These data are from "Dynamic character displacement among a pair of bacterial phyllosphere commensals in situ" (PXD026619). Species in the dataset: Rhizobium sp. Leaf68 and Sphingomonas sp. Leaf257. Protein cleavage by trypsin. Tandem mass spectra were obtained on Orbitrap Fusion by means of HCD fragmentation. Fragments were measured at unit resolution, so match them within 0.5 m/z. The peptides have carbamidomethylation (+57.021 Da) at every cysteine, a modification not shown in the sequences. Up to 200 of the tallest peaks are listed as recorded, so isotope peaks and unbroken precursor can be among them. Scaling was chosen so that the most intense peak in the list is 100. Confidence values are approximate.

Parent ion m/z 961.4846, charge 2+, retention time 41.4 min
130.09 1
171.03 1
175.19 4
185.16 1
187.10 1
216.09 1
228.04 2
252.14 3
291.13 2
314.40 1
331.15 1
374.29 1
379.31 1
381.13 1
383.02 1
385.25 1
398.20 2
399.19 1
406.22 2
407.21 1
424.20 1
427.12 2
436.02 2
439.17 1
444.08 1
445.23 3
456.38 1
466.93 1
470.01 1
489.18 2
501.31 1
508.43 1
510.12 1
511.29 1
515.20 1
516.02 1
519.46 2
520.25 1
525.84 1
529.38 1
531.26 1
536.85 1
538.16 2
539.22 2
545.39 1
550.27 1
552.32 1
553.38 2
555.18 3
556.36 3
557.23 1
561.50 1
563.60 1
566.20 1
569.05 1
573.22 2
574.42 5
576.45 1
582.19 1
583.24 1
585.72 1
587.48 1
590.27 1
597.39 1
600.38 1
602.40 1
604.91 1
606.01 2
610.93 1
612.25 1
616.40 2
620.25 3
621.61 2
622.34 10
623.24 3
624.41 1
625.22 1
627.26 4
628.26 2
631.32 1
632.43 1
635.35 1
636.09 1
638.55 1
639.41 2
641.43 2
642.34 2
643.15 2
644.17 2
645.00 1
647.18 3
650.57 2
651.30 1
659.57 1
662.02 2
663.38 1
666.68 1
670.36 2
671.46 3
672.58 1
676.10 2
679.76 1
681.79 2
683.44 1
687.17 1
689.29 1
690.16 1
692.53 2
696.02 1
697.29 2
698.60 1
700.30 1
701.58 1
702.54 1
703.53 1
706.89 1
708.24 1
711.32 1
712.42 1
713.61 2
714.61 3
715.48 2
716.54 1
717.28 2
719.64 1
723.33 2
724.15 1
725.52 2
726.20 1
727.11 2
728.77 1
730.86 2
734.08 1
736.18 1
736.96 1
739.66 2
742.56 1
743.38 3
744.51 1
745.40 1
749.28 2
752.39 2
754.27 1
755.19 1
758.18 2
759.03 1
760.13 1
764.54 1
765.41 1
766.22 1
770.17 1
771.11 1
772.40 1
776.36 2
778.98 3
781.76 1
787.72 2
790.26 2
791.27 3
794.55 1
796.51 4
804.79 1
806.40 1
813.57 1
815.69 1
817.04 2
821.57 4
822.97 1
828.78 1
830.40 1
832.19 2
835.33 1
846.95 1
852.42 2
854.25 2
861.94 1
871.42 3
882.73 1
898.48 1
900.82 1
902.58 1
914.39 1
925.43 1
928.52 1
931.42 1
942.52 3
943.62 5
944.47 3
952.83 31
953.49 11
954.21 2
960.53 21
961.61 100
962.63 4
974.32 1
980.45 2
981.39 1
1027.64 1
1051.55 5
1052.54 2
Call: QSDLEAVKAQYDEAAKR (confidence 99%)
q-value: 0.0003
Protein: DNA-directed RNA polymerase subunit beta (rpoB, A0ABU5LLR7)
Protein positions: 1039-1055
Peak labels: y1 (175.19), y3 (374.29), y4 (445.23), y5 (574.42), y7 (852.42), y9 (1051.55), y14++ (796.51), b2 (216.09), b3 (331.15), b7 (743.38), b8 (871.42), b9 (942.52), y6-H2O (671.46), b5-H2O (555.18), b6-NH3 (627.26), prec-H2O++ (952.83), y6-H2O iso1 (672.58), b7 iso1 (744.51)